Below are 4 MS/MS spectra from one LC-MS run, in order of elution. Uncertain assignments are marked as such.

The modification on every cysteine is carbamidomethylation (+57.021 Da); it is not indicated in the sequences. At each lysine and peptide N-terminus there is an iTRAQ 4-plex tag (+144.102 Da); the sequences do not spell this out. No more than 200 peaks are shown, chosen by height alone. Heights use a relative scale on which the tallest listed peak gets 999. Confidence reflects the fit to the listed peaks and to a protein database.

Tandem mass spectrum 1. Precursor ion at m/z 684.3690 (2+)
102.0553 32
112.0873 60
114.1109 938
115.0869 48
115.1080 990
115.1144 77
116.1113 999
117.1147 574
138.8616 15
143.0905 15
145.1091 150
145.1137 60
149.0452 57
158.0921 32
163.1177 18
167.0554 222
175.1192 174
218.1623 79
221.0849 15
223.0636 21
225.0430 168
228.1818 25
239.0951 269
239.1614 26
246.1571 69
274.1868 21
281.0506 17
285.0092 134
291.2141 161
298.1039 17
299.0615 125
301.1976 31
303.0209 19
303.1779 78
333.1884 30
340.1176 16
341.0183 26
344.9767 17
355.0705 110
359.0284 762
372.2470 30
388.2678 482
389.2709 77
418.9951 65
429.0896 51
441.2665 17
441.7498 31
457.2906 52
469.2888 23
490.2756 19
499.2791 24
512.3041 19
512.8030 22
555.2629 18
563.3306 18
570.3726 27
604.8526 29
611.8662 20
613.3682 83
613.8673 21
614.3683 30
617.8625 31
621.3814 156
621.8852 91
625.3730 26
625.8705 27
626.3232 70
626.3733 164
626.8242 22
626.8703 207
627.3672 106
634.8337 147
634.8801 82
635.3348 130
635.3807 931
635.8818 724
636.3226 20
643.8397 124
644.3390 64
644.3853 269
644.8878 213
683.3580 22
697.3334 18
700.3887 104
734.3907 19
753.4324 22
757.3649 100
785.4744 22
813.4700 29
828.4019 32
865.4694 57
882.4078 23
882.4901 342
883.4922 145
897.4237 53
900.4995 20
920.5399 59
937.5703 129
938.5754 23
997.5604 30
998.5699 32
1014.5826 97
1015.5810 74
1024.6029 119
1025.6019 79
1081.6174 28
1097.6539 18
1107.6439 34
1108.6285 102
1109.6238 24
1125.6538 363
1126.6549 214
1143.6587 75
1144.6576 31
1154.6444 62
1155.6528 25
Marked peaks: 291.2141 -> y1 +K; 388.2678 -> y2 +P; 555.2629 -> y3 +S[+79.9663]; 246.1571 -> b1 +T; 333.1884 -> b2 +S; 700.3887 -> b5 +PNR; 813.4700 -> b6 +L; 274.1868 -> y1-NH3; 457.2906 -> y3-H3PO4; 570.3726 -> y4-H3PO4; 937.5703 -> y7-H3PO4; 469.2888 -> y7-H3PO4 2+; 1024.6029 -> y8-H3PO4; 512.8030 -> y8-H3PO4 2+; 882.4901 -> b7-H3PO4; 441.7498 -> b7-H3PO4 2+; 490.2756 -> b8-H3PO4 2+; 218.1623 -> a1; 785.4744 -> a6; 635.3807 -> p-H3PO4 2+; 112.0873 -> imm R-NH3; 145.1091 -> cleaved tag; 114.1109 -> tag reporter; 115.1080 -> tag reporter; 115.1144 -> tag reporter; 116.1113 -> tag reporter; 117.1147 -> tag reporter; 389.2709 -> y2 isotope; 635.8818 -> p-H3PO4 2+ isotope; 883.4922 -> b7-H3PO4 isotope; 938.5754 -> y7-H3PO4 isotope; 1025.6019 -> y8-H3PO4 isotope
Plausible peptides:
#1 TSPNRLS[+79.9663]PK	0.99

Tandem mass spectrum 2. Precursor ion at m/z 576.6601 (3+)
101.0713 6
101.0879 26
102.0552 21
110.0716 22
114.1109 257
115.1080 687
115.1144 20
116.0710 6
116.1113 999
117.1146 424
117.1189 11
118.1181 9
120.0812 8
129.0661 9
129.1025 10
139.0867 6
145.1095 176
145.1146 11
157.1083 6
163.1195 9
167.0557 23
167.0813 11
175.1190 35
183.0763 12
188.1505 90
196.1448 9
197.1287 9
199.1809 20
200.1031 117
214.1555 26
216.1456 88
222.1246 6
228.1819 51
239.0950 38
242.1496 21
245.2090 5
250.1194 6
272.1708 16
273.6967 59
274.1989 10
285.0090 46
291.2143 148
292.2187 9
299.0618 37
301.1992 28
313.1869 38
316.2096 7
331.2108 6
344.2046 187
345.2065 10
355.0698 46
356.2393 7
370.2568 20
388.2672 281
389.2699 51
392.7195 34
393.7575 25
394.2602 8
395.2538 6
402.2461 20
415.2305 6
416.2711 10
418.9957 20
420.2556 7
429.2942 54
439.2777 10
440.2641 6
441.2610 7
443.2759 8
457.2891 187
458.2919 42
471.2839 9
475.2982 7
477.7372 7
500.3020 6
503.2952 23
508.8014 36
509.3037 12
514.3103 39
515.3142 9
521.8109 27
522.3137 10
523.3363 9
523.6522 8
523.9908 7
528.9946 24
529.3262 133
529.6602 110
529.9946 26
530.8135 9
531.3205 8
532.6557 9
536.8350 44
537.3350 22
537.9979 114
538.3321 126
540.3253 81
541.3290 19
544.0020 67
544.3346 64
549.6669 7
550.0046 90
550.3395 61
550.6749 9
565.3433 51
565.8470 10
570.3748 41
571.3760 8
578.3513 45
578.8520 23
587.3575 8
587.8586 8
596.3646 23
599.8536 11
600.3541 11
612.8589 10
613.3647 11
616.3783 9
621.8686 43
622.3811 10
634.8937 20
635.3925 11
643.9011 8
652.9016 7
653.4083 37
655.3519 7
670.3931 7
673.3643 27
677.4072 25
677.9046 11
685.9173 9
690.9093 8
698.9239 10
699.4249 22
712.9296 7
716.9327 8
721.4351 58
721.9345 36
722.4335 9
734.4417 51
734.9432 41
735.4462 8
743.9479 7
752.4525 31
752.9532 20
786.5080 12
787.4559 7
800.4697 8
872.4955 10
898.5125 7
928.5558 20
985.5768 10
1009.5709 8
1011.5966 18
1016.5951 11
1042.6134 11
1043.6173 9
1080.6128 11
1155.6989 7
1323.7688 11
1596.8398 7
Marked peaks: 291.2143 -> y1 +K; 388.2672 -> y2 +P; 216.1456 -> b1 +A; 344.2046 -> b2 +Q; 457.2891 -> b3 +I; 570.3748 -> b4 +I; 800.4697 -> b6 +TE; 536.8350 -> b7 2+ +K; 587.3575 -> b8 2+ +T; 370.2568 -> y2-H2O; 530.8135 -> y7-H3PO4 2+; 643.9011 -> y9-H3PO4 2+; 439.2777 -> b3-H2O; 440.2641 -> b3-NH3; 653.4083 -> b5-H2O; 1155.6989 -> b8-H2O; 578.3513 -> b8-H2O 2+; 621.8686 -> b9-H3PO4 2+; 670.3931 -> b10-H3PO4 2+; 188.1505 -> a1; 316.2096 -> a2; 429.2942 -> a3; 544.0020 -> p-H3PO4 3+; 503.2952 -> internal-TEK; 616.3783 -> internal-ITEK; 101.0713 -> imm Q; 102.0552 -> imm E; 145.1095 -> cleaved tag; 114.1109 -> tag reporter; 115.1080 -> tag reporter; 115.1144 -> tag reporter; 116.1113 -> tag reporter; 117.1146 -> tag reporter; 117.1189 -> tag reporter; 118.1181 -> tag reporter isotope; 292.2187 -> y1 isotope; 345.2065 -> b2 isotope; 389.2699 -> y2 isotope; 458.2919 -> b3 isotope; 537.3350 -> b7 2+ isotope; 544.3346 -> p-H3PO4 3+ isotope; 571.3760 -> b4 isotope; 578.8520 -> b8-H2O 2+ isotope; 587.8586 -> b8 2+ isotope
Plausible peptides:
#1 AQIITEKTS[+79.9663]PK	0.50
#2 AQIITEKT[+79.9663]SPK	0.45
These differ only in where the modification sits.

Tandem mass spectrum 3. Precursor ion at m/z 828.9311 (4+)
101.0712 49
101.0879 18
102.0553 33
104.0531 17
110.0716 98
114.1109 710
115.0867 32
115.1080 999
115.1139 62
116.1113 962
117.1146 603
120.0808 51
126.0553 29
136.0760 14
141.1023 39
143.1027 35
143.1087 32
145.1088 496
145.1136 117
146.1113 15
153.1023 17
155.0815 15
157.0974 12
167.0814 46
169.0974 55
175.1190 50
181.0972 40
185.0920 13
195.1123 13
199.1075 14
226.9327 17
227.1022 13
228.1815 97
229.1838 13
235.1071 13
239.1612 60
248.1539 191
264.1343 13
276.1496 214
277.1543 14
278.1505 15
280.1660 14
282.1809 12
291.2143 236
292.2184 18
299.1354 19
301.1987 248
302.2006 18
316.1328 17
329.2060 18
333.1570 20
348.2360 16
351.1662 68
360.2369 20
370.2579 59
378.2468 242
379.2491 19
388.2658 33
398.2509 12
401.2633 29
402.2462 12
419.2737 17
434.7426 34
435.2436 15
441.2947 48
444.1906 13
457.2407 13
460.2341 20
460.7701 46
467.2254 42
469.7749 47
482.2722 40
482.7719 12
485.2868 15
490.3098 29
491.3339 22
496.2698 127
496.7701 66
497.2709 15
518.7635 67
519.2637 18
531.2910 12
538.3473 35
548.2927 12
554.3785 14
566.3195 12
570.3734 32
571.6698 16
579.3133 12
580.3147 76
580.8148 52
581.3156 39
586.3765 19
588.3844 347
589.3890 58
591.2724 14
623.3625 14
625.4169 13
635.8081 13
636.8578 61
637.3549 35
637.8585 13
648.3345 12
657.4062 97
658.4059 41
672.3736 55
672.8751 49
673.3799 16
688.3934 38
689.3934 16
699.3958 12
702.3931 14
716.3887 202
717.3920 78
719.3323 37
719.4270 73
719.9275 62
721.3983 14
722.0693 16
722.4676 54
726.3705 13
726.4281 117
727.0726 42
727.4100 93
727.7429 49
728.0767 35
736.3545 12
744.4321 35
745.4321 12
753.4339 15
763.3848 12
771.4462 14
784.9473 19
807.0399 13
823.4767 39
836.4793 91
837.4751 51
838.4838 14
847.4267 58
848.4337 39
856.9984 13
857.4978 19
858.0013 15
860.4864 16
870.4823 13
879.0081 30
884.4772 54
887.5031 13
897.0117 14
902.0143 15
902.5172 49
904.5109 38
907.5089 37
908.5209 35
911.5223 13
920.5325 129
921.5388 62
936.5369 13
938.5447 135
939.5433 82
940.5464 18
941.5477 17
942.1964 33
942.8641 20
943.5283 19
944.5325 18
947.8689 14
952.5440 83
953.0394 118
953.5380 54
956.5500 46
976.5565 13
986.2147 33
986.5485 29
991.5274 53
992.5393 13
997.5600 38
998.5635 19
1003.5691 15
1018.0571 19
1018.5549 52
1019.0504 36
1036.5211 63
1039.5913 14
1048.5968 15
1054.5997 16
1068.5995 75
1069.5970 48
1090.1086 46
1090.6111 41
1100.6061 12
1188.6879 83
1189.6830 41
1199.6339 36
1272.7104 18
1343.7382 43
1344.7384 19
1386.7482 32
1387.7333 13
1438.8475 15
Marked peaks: 291.2143 -> y1 +K; 378.2468 -> y2 +S; 491.3339 -> y3 +L; 588.3844 -> y4 +P; 1036.5211 -> y8; 518.7635 -> y8 2+; 276.1496 -> b1 +M; 460.2341 -> b3 +PS; 591.2724 -> b4 +M; 719.3323 -> b5 +Q; 991.5274 -> b6 +K; 496.2698 -> b6 2+; 580.3147 -> b8 2+ +PA; 1272.7104 -> b9 +L; 636.8578 -> b9 2+; 1343.7382 -> b10 +A; 672.3736 -> b10 2+; 856.9984 -> b12 2+ +PK; 571.6698 -> b12 3+; 1048.5968 -> b16 2+; 699.3958 -> b16 3+; 360.2369 -> y2-H2O; 570.3734 -> y4-H2O; 657.4062 -> y5-H3PO4; 329.2060 -> y5-H3PO4 2+; 744.4321 -> y6-H3PO4; 938.5447 -> y8-H3PO4; 469.7749 -> y8-H3PO4 2+; 897.0117 -> b13-NH3 2+; 1039.5913 -> b16-H2O 2+; 1090.1086 -> b17-H3PO4 2+; 248.1539 -> a1; 282.1809 -> internal-PAL; 316.1328 -> internal-PSM; 441.2947 -> internal-KPA; 444.1906 -> internal-PSMQ; 538.3473 -> internal-APKP; 554.3785 -> internal-KPAL; 716.3887 -> internal-PSMQK; 722.4676 -> internal-PALAPK; 753.4339 -> internal-PKPASQ; 101.0712 -> imm Q; 104.0531 -> imm M; 145.1088 -> cleaved tag; 114.1109 -> tag reporter; 115.1080 -> tag reporter; 115.1139 -> tag reporter; 116.1113 -> tag reporter; 117.1146 -> tag reporter; 146.1113 -> cleaved tag isotope; 277.1543 -> b1 isotope; 292.2184 -> y1 isotope; 379.2491 -> y2 isotope; 496.7701 -> b6 2+ isotope; 497.2709 -> b6 2+ 2nd isotope; 519.2637 -> y8 2+ isotope; 580.8148 -> b8 2+ isotope; 581.3156 -> b8 2+ 2nd isotope; 589.3890 -> y4 isotope; 637.3549 -> b9 2+ isotope; 637.8585 -> b9 2+ 2nd isotope; 658.4059 -> y5-H3PO4 isotope; 672.8751 -> b10 2+ isotope; 673.3799 -> b10 2+ 2nd isotope; 717.3920 -> internal-PSMQK isotope; 745.4321 -> y6-H3PO4 isotope; 857.4978 -> b12 2+ isotope; 858.0013 -> b12 2+ 2nd isotope; 939.5433 -> y8-H3PO4 isotope; 940.5464 -> y8-H3PO4 2nd isotope; 941.5477 -> y8-H3PO4 3rd isotope; 992.5393 -> b6 isotope; 1090.6111 -> b17-H3PO4 2+ isotope; 1344.7384 -> b10 isotope
Plausible peptides:
#1 MPSMQKPALAPKPASQT[+79.9663]PPSS[+79.9663]PLSK	0.80
#2 MPSMQKPALAPKPAS[+79.9663]QTPPSS[+79.9663]PLSK	0.20
These differ only in where the modification sits.

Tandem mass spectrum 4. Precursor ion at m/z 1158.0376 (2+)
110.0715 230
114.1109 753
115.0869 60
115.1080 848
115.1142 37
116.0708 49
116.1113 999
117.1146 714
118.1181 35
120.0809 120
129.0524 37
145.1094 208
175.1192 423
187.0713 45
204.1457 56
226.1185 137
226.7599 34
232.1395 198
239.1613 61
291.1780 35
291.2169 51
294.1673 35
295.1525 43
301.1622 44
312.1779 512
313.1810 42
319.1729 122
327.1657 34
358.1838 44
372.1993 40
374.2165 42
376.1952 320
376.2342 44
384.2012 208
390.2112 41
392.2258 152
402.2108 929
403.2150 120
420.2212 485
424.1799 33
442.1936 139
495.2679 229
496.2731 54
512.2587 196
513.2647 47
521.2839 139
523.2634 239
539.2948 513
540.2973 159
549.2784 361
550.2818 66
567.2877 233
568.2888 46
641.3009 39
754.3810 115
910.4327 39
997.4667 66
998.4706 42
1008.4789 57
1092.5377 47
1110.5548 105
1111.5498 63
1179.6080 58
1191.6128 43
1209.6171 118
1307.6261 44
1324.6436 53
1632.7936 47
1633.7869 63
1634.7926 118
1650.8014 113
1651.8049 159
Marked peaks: 175.1192 -> y1 +R; 312.1779 -> y2 +H; 512.2587 -> y4 +AE; 641.3009 -> y5 +E; 754.3810 -> y6 +L; 232.1395 -> b1 +S; 319.1729 -> b2 +S; 420.2212 -> b3 +T; 567.2877 -> b4 +F; 1008.4789 -> b8; 294.1673 -> y2-H2O; 295.1525 -> y2-NH3; 910.4327 -> y8-H3PO4; 997.4667 -> y9-H3PO4; 1110.5548 -> y10-H3PO4; 1209.6171 -> y11-H3PO4; 1324.6436 -> y12-H3PO4; 1650.8014 -> y15-H3PO4; 301.1622 -> b2-H2O; 402.2108 -> b3-H2O; 549.2784 -> b4-H2O; 204.1457 -> a1; 291.1780 -> a2; 392.2258 -> a3; 539.2948 -> a4; 226.1185 -> internal-PQ; 327.1657 -> internal-PQT; 442.1936 -> internal-PQTD; 110.0715 -> imm H; 120.0809 -> imm F; 145.1094 -> cleaved tag; 114.1109 -> tag reporter; 115.1080 -> tag reporter; 115.1142 -> tag reporter; 116.1113 -> tag reporter; 117.1146 -> tag reporter; 118.1181 -> tag reporter isotope; 313.1810 -> y2 isotope; 403.2150 -> b3-H2O isotope; 513.2647 -> y4 isotope; 540.2973 -> a4 isotope; 550.2818 -> b4-H2O isotope; 568.2888 -> b4 isotope; 998.4706 -> y9-H3PO4 isotope; 1111.5498 -> y10-H3PO4 isotope; 1651.8049 -> y15-H3PO4 isotope
Plausible peptides:
#1 SSTFPQTDVLSSS[+79.9663]LEAEHR	0.60
#2 SSTFPQTDVLSS[+79.9663]SLEAEHR	0.30
#3 SSTFPQTDVLS[+79.9663]SSLEAEHR	0.10
These differ only in where the modification sits.

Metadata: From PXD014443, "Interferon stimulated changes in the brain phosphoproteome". Origin (species): Mus musculus. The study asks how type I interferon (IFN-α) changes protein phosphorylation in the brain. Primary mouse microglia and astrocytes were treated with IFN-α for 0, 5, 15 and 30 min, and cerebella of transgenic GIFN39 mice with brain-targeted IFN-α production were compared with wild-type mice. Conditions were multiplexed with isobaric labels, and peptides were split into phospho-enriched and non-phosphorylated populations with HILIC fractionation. Experimental condition: material: primary astrocytes; extract: singly phosphorylated peptides; fraction: 2. Digestion enzyme: trypsin. Analysis was carried out on Q Exactive.